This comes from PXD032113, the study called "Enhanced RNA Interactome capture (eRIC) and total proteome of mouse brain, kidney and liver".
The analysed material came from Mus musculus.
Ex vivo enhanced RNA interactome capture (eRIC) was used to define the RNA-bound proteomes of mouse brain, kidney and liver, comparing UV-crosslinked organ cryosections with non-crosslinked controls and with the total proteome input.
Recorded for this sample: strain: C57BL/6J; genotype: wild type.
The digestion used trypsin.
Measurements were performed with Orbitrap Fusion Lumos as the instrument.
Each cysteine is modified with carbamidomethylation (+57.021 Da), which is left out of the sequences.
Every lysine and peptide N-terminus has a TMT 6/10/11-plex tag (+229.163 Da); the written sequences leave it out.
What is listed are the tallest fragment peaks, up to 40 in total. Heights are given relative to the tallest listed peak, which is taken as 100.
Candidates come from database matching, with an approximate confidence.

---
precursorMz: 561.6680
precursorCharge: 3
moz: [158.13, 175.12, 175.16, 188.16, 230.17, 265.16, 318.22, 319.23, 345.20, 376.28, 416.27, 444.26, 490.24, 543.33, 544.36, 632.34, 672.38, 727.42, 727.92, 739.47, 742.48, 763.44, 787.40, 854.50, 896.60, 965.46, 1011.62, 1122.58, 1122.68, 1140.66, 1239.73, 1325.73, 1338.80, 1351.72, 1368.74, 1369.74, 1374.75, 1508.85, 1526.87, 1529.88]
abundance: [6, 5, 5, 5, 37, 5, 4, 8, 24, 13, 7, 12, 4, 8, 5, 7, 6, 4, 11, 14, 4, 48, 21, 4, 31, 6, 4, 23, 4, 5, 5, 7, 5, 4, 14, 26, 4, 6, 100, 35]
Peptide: DVVEDYKK [99%]
Chemical formula: C68[13C]12H130N13[15N]3O22
Calculated mass: 1681.9859 Da
Precursor mass error: -2.2 ppm
Cleavages seen: 6 of 7
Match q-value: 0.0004
Stretches of unproven order: Y6-K7
Peak labels:
m/z 230.17: tag ion
m/z 345.20: b1+
m/z 376.28: y1+
m/z 416.27: a2+
m/z 444.26: b2+
m/z 543.33: b3+
m/z 672.38: b4+
m/z 787.40: b5+
m/z 896.60: y3+
m/z 1011.62: y4+
m/z 1140.66: y5+
m/z 1239.73: y6+
m/z 1338.80: y7+